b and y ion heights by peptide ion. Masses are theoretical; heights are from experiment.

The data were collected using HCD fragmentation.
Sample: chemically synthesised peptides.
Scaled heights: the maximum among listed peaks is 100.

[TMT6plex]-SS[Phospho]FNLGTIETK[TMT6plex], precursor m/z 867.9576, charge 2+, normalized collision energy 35
317.20 61 b(1)
376.28 76 y(1)
477.32 100 y(2)
484.20 15 b(2)
606.37 68 y(3)
719.45 34 y(4)
745.31 18 b(4)
820.50 26 y(5)
858.40 15 b(5)
877.52 79 y(6)
915.42 4 b(6)
990.60 32 y(7)
1104.65 22 y(8)
1251.71 20 y(9)

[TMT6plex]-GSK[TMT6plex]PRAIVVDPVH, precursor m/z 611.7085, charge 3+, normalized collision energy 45
156.08 100 y(1)
255.15 4 y(2)
287.19 1 b(1)
352.20 3 y(3)
366.24 2 b(3)(2+)
374.22 1 b(2)
492.82 5 b(5)(2+)
528.34 3 b(6)(2+)
584.88 7 b(7)(2+)
634.42 8 b(8)(2+)
683.95 5 b(9)(2+)
731.48 2 b(3)
741.46 19 b(10)(2+)

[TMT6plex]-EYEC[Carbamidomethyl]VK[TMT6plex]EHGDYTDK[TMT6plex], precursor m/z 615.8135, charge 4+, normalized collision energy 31
296.68 1 y(3)(2+)
359.21 2 b(1)
376.28 25 y(1)
378.21 2 y(4)(2+)
491.30 35 y(2)
511.93 33 b(8)(3+)
517.61 1 y(9)(3+)
522.28 4 b(2)
530.94 22 b(9)(3+)
532.76 13 y(7)(2+)
569.28 100 b(10)(3+)
592.35 52 y(3)
603.98 5 y(11)(3+)
623.63 34 b(11)(3+)
634.34 27 b(6)(2+)
651.32 27 b(3)
657.32 11 b(12)(3+)
695.66 11 b(13)(3+)
698.86 62 b(7)(2+)
701.35 2 y(13)(3+)
755.41 32 y(4)
767.39 18 b(8)(2+)
775.91 7 y(9)(2+)
795.90 1 b(9)(2+)
811.35 7 b(4)
825.45 2 y(10)(2+)
853.42 11 b(10)(2+)
870.44 15 y(5)
905.46 1 y(11)(2+)
910.42 3 b(5)
927.46 37 y(6)
934.95 3 b(11)(2+)
1064.52 4 y(7)
1193.56 1 y(8)

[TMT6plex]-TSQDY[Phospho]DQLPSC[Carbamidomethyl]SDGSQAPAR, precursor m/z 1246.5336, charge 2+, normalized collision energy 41
175.12 27 y(1)
331.22 28 b(1)
343.21 21 y(3)
414.25 9 y(4)
418.25 13 b(2)
542.30 6 y(5)
661.34 36 b(4)
686.36 100 y(7)
888.42 9 y(9)
1019.39 25 b(6)
1048.45 8 y(10)
1147.45 17 b(7)
1232.53 38 y(12)
1473.68 14 y(14)

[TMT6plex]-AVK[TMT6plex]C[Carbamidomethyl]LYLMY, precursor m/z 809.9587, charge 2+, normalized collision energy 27
301.21 3 b(1)
313.12 4 y(2)
400.28 2 b(2)
459.29 4 b(4)(2+)
515.83 17 b(5)(2+)
597.36 62 b(6)(2+)
653.90 100 b(7)(2+)
719.42 58 b(8)(2+)
757.53 1 b(3)
1030.65 1 b(5)
1193.71 2 b(6)
1219.64 1 y(7)
1306.80 2 b(7)
1318.71 1 y(8)